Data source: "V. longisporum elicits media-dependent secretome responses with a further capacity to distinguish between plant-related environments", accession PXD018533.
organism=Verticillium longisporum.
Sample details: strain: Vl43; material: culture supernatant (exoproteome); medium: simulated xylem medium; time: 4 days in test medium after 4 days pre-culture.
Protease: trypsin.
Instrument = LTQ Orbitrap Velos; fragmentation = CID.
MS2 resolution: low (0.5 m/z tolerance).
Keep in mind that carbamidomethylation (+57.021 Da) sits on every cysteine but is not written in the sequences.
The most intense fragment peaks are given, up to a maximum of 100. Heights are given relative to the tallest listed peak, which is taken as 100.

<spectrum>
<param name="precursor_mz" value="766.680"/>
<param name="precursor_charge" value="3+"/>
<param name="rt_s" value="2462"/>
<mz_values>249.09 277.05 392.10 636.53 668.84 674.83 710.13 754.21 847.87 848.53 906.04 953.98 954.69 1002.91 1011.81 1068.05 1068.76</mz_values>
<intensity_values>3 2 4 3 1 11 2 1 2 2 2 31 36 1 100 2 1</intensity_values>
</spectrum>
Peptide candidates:
  YLDPDFEAYCAAHSIQQNR: 0.90
Mods: only the fixed ones | Theoretical neutral mass: 2297.0171 Da | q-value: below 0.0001 | Precursor neutral mass: 2297.018 Da | Order not shown by the fragments: Y1-L2, P4-E7, A8-R19
Fragment matches: 249.09 a2; 277.05 b2; 392.10 b3; 636.53 y16^3; 710.13 y12^2; 953.98 y16^2; 1011.81 y17^2